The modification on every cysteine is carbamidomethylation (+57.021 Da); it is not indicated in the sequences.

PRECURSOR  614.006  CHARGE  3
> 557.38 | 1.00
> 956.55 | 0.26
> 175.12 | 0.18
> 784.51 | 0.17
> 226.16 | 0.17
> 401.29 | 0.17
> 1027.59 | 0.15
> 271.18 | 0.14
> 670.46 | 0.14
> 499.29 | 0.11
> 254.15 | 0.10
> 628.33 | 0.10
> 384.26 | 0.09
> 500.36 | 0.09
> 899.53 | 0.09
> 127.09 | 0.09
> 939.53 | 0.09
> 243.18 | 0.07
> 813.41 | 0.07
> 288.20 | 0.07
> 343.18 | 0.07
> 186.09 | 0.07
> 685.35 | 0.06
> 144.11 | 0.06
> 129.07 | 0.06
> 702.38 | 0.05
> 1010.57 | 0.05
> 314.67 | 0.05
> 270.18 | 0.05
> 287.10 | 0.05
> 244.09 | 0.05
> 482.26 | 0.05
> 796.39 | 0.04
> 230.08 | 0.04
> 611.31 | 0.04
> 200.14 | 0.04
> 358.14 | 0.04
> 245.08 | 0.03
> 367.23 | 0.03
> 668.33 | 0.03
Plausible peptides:
  (+43.01)-KVLDEGQAGDNIGVLLR: strong
Modifications: carbamylation on the N-terminus
Formula: C78H134N24O27
Calculated mass: 1838.9850 Da
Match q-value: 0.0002
Protein match: Elongation factor Tu (tufB, A0A0S4KU72)
Protein's organism: Candidatus Nitrospira
Neutral mass: 1838.996 Da
Peak identities: b2-H2O++ = 127.09; internal AG = 129.07; a1 = 144.11; y1 = 175.12; internal GQ = 186.09; internal DN = 230.08; a2 = 243.18; internal AGD = 244.09; internal DE = 245.08; b2-NH3 = 254.15; internal IGV = 270.18; b2 = 271.18; internal GDN = 287.10; y2 = 288.20; b5++ = 314.67; b6++ = 343.18; internal AGDN = 358.14; b3-NH3 = 367.23; b3 = 384.26; y3 = 401.29; b4-NH3 = 482.26; b4 = 499.29; y4 = 500.36; y5 = 557.38; b5-NH3 = 611.31; b5 = 628.33; b6-NH3 = 668.33; y6 = 670.46; b6 = 685.35; y7 = 784.51; b7-NH3 = 796.39; b7 = 813.41; y8 = 899.53; y9-NH3 = 939.53; y9 = 956.55; y10-NH3 = 1010.57; y10 = 1027.59

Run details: Derived from Candidatus Nitrospira inopinata. Peptides were produced with trypsin as the protease. Precursors were fragmented using HCD; instrument: Q Exactive HF.